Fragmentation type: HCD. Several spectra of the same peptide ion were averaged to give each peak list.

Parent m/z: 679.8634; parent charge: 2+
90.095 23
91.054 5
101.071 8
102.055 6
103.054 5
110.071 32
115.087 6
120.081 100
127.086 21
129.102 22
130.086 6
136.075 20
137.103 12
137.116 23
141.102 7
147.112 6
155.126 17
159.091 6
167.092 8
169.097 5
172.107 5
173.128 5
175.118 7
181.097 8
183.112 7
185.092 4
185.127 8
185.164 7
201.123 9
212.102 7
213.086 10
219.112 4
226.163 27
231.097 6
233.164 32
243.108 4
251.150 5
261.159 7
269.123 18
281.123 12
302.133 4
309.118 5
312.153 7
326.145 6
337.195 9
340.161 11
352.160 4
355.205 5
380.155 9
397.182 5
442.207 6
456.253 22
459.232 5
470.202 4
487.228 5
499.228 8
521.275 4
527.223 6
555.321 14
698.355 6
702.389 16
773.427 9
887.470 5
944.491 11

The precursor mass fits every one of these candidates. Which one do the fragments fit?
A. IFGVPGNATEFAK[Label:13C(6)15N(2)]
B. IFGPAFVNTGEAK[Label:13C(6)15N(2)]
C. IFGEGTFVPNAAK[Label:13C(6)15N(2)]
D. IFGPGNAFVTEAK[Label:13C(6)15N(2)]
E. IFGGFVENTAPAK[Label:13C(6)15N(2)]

D
Ion matches (b and y): 4 for A, 6 for B, 4 for C, 11 for D and 4 for E.

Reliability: 0.99
Assignments:
ion	m/z
y1	155.126
y2	226.163
y3	355.205
y4	456.253
y5	555.321
y6	702.389
y7	773.427
y8	887.470
y9	944.491
y10(2+)	521.275
b2	261.159
y1-H2O	137.116
y3-H2O	337.195
a2	233.164
internal GPG	212.102
internal GNA	243.108
internal PGN	269.123
internal TEA	302.133
internal GPGN	326.145
internal PGNA	340.161
internal PGNAF	487.228
E immonium	102.055
F immonium	120.081